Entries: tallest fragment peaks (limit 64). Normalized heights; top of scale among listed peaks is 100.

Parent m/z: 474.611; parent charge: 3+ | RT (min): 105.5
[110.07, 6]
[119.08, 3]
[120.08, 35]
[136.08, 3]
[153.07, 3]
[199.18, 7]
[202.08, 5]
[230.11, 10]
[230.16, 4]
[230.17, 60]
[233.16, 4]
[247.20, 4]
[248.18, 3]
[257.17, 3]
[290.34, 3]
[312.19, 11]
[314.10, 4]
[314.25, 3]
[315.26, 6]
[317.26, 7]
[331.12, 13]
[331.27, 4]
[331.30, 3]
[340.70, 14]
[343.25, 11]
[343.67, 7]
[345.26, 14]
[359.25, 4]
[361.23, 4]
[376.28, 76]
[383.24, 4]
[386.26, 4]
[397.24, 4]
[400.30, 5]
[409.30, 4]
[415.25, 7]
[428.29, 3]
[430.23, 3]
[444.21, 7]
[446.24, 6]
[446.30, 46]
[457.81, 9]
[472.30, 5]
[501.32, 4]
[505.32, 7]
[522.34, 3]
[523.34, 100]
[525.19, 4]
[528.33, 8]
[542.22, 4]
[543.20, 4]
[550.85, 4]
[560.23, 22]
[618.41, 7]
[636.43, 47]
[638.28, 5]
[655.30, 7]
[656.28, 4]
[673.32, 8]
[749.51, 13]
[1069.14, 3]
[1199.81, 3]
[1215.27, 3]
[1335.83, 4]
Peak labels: 376.28 [y1], 523.34 [y2], 636.43 [y3], 749.51 [y4], 230.11 [b2], 560.23 [b5], 673.32 [b6], 359.25 [y1-NH3], 542.22 [b5-H2O], 543.20 [b5-NH3], 655.30 [b6-H2O], 656.28 [b6-NH3], 202.08 [internal-SN], 331.12 [internal-SNE], 444.21 [internal-SNEI], 120.08 [imm F], 230.17 [tag ion]
Best match: TQSNEILLFK[+229.1629]
How sure: very high
Chemical formula: C62[13C]4H109N14[15N]O19
Monoisotopic mass: 1420.8129 Da
Share of listed intensity explained: 59%
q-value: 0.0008

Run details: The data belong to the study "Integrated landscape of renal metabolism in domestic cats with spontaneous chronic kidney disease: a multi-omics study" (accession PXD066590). The sample was taken from Felis catus. The sample: material: kidney medulla. Digestion enzyme: trypsin. Acquisition instrument: Orbitrap Fusion Lumos.